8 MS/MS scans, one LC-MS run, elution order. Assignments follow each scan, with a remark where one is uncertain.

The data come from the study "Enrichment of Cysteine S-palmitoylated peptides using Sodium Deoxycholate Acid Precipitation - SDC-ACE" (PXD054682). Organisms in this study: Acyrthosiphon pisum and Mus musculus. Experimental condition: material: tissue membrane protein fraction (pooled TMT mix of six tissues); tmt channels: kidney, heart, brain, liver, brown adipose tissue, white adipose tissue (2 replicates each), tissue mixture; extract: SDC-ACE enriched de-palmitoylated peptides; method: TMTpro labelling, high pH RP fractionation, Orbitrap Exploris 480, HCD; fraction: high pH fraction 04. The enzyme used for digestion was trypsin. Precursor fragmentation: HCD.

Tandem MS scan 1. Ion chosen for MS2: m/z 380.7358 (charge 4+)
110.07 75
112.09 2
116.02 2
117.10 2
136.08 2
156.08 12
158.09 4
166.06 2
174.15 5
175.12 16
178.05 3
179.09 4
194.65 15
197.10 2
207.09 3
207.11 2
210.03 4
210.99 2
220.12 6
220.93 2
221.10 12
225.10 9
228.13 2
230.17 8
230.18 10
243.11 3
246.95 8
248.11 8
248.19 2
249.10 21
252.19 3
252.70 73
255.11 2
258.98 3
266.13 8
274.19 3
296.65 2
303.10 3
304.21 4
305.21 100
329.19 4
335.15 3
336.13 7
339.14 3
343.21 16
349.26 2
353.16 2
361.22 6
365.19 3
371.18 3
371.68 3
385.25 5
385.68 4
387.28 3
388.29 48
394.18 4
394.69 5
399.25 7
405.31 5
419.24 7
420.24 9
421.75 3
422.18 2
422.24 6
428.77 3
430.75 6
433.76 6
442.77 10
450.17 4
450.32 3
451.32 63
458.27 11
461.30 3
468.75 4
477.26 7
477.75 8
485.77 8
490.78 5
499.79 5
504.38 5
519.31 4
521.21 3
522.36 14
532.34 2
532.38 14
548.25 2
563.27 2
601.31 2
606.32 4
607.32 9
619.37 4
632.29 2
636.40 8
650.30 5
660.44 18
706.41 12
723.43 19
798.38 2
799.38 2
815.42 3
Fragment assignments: y1 (451.32), y2 (522.36), y3 (636.40), y4 (723.43), y5^2 (430.75), b2 (532.38), b3 (660.44), b4^2 (399.25), b5^2 (442.77), b6^2 (499.79), y3-NH3 (619.37), y4-NH3 (706.41), y5-H2O^2 (421.75), y5-NH3^2 (422.24), y6-H2O^2 (485.77), b5-H2O^2 (433.76), b6-H2O^2 (490.78), a1 (405.31), a2 (504.38), QHS-H2O internal (335.15), HSN internal (339.14), QHS internal (353.16), VQH internal (365.19), imm H (110.07), tag ion (305.21)
Putative IDs: {"K(+304.21)VQHSNAK(+304.21)": "80%", "(+304.21)-KVQHSNAK(+304.21)": "15%"}
These differ only in where the modification sits.
Neutral mass: 1518.914 Da

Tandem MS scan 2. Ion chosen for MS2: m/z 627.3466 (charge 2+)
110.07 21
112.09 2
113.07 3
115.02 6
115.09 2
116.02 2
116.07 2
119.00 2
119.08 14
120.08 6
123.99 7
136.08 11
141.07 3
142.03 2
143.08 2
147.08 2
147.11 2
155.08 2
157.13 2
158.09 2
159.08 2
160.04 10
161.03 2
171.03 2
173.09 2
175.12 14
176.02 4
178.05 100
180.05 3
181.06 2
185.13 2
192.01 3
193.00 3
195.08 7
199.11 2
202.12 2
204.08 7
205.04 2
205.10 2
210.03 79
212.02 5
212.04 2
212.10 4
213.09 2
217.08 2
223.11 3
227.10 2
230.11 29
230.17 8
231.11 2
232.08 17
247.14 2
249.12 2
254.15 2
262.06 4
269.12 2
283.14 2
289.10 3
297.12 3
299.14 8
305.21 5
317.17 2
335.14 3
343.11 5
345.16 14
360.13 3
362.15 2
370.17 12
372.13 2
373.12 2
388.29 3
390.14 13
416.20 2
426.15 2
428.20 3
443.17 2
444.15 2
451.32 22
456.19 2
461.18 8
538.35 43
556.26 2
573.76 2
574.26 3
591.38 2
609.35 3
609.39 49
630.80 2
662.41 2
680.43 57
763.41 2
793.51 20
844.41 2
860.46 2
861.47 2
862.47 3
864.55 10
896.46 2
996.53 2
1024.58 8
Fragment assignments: y1 (451.32), y2 (538.35), y3 (609.39), y4 (680.43), y5 (793.51), y6 (864.55), y7 (1024.58), b2 (230.11), b3 (390.14), b4 (461.18), b5 (574.26), y3-H2O (591.38), y4-H2O (662.41), b2-H2O (212.10), b2-NH3 (213.09), b3-H2O (372.13), b3-NH3 (373.12), b4-H2O (443.17), b4-NH3 (444.15), b5-H2O (556.26), a2 (202.12), a3 (362.15), C(+57.02)AL internal (345.16), QC(+57.02)A internal (360.13), C(+57.02)ALA internal (416.20), tag ion (305.21)
Putative IDs: {"TQC(+57.02)ALAASK(+304.21)": "99%"}
Mods: carbamidomethylation on C3 and a TMTpro tag on K9 | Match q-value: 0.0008 | Neutral mass: 1252.679 Da

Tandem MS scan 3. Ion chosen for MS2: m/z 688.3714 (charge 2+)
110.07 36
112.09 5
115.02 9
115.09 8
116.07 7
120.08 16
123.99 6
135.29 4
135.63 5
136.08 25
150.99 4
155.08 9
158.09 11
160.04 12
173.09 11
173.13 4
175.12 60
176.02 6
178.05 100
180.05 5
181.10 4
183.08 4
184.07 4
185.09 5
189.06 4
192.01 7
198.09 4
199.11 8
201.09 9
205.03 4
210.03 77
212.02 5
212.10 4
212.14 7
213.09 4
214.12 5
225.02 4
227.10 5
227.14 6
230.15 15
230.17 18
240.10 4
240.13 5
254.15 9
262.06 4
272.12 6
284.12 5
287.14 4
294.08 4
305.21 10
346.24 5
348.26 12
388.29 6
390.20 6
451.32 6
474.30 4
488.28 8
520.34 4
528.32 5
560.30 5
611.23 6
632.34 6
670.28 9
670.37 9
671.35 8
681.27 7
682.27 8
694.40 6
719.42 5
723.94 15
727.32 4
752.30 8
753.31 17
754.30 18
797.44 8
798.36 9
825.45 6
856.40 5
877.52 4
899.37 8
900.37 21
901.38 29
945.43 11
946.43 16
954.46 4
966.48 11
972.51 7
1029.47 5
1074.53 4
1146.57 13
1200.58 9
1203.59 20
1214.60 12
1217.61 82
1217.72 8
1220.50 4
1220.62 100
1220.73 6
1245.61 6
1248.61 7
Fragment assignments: y1 (175.12), y7 (856.40), b2 (520.34), b4 (694.40), b5 (825.45), b6 (972.51), y1-NH3 (158.09), a5 (797.44), imm R-NH3 (112.09), imm F (120.08), tag ion (305.21)
Putative IDs: {"SK(+304.21)SSMFQTR": "60%"}
Neutral mass: 1374.728 Da

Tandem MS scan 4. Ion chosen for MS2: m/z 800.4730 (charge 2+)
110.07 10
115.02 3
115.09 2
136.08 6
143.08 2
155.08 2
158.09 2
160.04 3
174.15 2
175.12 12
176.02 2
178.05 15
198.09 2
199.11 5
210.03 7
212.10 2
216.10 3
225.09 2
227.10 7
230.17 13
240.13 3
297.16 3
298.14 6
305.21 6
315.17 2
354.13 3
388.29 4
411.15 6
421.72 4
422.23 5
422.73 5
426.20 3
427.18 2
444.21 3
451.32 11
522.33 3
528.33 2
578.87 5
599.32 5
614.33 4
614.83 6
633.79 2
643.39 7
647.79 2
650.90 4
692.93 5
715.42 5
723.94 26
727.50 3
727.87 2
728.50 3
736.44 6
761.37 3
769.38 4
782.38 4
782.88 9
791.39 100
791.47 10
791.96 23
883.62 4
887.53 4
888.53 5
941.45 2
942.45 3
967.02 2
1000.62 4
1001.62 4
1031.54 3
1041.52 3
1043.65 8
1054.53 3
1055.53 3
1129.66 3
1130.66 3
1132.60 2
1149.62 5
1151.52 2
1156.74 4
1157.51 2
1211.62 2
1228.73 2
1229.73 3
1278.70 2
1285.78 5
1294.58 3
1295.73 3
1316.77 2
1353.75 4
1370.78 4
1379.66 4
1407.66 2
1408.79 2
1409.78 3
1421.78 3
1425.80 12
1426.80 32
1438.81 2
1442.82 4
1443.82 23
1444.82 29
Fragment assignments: y1 (451.32), y2 (883.62), y3 (1043.65), y4 (1156.74), y4^2 (578.87), y5 (1285.78), y5^2 (643.39), y6^2 (692.93), y7^2 (736.44), b2 (216.10), b3 (315.17), b4 (444.21), b7 (1149.62), b2-H2O (198.09), b3-H2O (297.16), b3-NH3 (298.14), b4-H2O (426.20), b4-NH3 (427.18), b7-NH3 (1132.60), p-H2O^2 (791.47), p-NH3^2 (791.96), tag ion (305.21)
Putative IDs: {"QSVELC(+57.02)K(+304.21)K(+304.21)": "99%"}
Mods: carbamidomethylation on C6, a TMTpro tag on K7 and a TMTpro tag on K8 | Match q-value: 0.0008 | Neutral mass: 1598.931 Da

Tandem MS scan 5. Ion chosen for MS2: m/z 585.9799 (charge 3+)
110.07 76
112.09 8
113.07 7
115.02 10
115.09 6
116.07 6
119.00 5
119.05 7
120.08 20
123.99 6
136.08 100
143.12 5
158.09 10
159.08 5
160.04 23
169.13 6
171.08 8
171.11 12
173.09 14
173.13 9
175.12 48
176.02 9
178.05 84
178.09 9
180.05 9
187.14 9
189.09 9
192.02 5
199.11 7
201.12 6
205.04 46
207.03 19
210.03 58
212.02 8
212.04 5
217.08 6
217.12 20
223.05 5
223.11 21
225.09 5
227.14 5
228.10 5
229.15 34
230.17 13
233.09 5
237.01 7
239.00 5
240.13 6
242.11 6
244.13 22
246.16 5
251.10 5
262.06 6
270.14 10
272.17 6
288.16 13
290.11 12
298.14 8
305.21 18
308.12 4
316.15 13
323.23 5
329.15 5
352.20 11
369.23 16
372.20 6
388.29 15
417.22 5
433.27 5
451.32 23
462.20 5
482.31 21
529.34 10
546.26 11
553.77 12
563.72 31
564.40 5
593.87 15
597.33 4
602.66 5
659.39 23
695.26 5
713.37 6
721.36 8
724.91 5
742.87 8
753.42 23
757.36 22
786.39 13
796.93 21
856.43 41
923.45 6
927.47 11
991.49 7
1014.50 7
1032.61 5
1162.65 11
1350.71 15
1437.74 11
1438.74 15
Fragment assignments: y1 (451.32), y6^2 (529.34), y7^2 (593.87), y8^2 (659.39), y9^2 (724.91), y10^2 (753.42), y11^2 (796.93), b2 (251.10), b3 (308.12), b2-H2O (233.09), b3-H2O (290.11), a2 (223.11), imm H (110.07), imm R-NH3 (112.09), imm Y (136.08), tag ion (305.21)
Putative IDs: {"YSGMMETVHIRK(+304.21)": "90%"}
Mods: a TMTpro tag on K12 | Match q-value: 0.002 | Source protein: Unconventional myosin-VIIb (Myo7b, Q99MZ6) | Neutral mass: 1754.918 Da

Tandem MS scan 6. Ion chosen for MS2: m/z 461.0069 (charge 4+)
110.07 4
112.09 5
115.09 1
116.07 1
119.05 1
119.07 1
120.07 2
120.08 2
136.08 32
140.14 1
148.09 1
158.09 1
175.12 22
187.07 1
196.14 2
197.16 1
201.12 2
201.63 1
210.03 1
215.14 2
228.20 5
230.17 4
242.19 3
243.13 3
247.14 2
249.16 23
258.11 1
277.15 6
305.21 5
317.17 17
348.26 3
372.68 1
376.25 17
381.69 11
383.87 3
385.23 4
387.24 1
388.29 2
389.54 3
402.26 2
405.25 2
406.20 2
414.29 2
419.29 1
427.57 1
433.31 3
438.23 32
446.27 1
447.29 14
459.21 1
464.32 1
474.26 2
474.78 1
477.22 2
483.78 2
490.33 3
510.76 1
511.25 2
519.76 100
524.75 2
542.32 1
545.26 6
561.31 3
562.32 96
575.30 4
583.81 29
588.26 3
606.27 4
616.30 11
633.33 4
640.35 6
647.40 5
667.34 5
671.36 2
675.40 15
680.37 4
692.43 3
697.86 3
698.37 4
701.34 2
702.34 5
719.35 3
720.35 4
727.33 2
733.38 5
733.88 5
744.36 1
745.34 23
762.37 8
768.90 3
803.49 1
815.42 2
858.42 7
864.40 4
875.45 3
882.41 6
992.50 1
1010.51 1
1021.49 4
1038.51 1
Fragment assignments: y1 (175.12), y3 (402.26), y3^2 (201.63), y5 (633.33), y5^2 (317.17), y6 (762.37), y6^2 (381.69), y7 (875.45), y7^2 (438.23), y8 (1038.51), y8^2 (519.76), b3 (258.11), b5 (803.49), b6^2 (483.78), y1-NH3 (158.09), y3-NH3 (385.23), y4-NH3 (545.26), y5-NH3 (616.30), y6-H2O (744.36), y6-NH3 (745.34), y6-H2O^2 (372.68), y7-NH3 (858.42), y8-NH3 (1021.49), y8-H2O^2 (510.76), y8-NH3^2 (511.25), b6-H2O^2 (474.78), a2 (115.09), AD internal (187.07), IE-CO internal (215.14), IE internal (243.13), YI-CO internal (249.16), YI internal (277.15), YIE internal (406.20), AC(+57.02)AR internal (459.21), imm R-NH3 (112.09), imm Y (136.08), tag ion (305.21)
Putative IDs: {"AADLK(+304.21)YIEAC(+57.02)ARR": "99%"}
Mods: a TMTpro tag on K5 and carbamidomethylation on C10 | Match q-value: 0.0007 | Source protein: UDP-glucose 6-dehydrogenase (Ugdh, O70475) | Neutral mass: 1839.998 Da

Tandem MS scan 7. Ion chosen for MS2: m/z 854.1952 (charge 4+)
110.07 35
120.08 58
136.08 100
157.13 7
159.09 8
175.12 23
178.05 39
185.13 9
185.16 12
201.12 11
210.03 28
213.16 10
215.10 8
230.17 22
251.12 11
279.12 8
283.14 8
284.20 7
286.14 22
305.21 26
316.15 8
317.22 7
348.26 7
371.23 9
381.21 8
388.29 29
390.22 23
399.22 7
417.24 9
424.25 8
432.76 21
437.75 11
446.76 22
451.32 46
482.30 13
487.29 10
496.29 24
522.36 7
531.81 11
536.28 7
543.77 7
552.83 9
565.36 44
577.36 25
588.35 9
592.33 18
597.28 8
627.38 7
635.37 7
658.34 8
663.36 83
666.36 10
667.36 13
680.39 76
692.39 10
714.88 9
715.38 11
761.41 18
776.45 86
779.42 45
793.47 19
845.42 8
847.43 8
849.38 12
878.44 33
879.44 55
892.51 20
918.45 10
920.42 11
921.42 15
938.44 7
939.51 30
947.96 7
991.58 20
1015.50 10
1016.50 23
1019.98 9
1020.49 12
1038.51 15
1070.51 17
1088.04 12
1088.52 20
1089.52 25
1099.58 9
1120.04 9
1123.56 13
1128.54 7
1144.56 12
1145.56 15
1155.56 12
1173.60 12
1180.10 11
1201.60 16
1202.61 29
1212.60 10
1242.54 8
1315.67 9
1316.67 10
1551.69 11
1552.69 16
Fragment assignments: y1 (451.32), y2 (565.36), y3 (680.39), y4 (793.47), y13^2 (938.44), y14^2 (1019.98), y15^2 (1070.51), y16^2 (1120.04), y17^2 (1155.56), b3 (577.36), b5 (779.42), b5^2 (390.22), b6 (892.51), b6^2 (446.76), b7 (991.58), b7^2 (496.29), b8^2 (552.83), b9^2 (588.35), b19^2 (1173.60), y3-NH3 (663.36), y4-NH3 (776.45), y15-CH4SO^2 (1038.51), y16-CH4SO^2 (1088.04), y17-CH4SO^2 (1123.56), b5-H2O (761.41), b5-H2O^2 (381.21), b6-H2O^2 (437.75), b7-H2O^2 (487.29), IA-CO internal (157.13), IA internal (185.13), IV-CO internal (185.16), VT internal (201.12), IV internal (213.16), VIA internal (284.20), SDI internal (316.15), K(+304.21)SD internal (635.37), GK(+304.21)SD internal (692.39), imm Y (136.08), tag ion (305.21)
Putative IDs: {"SGK(+304.21)SDIVIAVTYNRDGSYDM(+15.99)QIDNK(+304.21)": "99%"}
Mods: a TMTpro tag on K3, oxidation on M20 and a TMTpro tag on K25 | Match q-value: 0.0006 | Source protein: Methylcrotonoyl-CoA carboxylase subunit alpha, mitochondrial (Mccc1, Q99MR8) | Neutral mass: 3412.752 Da

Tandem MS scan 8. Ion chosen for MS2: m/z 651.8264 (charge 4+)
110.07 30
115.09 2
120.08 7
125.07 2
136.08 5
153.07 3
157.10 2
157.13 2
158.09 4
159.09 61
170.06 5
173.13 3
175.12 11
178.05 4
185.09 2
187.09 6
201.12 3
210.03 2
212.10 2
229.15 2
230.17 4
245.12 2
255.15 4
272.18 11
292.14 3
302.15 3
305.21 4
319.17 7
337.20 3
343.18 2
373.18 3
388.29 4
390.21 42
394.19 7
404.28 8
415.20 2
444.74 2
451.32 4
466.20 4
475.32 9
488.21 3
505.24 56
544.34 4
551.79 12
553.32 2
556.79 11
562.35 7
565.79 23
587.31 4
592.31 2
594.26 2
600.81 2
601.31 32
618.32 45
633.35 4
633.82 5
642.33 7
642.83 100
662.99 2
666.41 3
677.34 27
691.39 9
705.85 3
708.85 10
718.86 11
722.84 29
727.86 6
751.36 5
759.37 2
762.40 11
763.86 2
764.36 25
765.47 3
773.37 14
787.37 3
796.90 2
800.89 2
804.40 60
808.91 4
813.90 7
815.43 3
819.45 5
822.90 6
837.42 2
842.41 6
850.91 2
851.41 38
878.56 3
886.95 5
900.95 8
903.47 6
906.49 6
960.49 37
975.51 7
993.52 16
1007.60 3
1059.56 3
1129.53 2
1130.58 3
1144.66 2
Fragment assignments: y1 (175.12), y3 (319.17), y4 (390.21), y5 (505.24), y6 (618.32), y7 (804.40), y8 (903.47), y9 (960.49), y10 (1059.56), b1 (404.28), b2 (475.32), b3 (562.35), b4 (691.39), b5 (819.45), b6 (906.49), b7 (993.52), b8 (1130.58), b8^2 (565.79), b9^2 (601.31), b10^2 (642.83), b11^2 (722.84), b12^2 (773.37), b13^2 (822.90), b14^2 (851.41), b15^2 (900.95), y1-NH3 (158.09), y2-NH3 (245.12), y3-NH3 (302.15), y4-NH3 (373.18), y5-NH3 (488.21), y7-NH3 (787.37), y7-NH3^2 (394.19), b3-H2O (544.34), b7-H2O (975.51), b8-H2O^2 (556.79), b9-H2O^2 (592.31), b10-H2O^2 (633.82), b12-H2O^2 (764.36), b13-H2O^2 (813.90), b14-H2O^2 (842.41), VG internal (157.10), TV-CO internal (173.13), TV internal (201.12), HAT(-18.01) internal (292.14), GVW internal (343.18), WID internal (415.20), imm H (110.07), imm W (159.09), tag ion (305.21)
Putative IDs: {"(+304.21)-VASEQSSHAT(-18.01)C(+57.02)TVGVWIDAGSR": "90%"}
Mods: a TMTpro tag on the N-terminus, dehydration on T10 and carbamidomethylation on C11 | Source protein: Cytochrome b-c1 complex subunit 1, mitochondrial (Uqcrc1, Q9CZ13) | Neutral mass: 2603.276 Da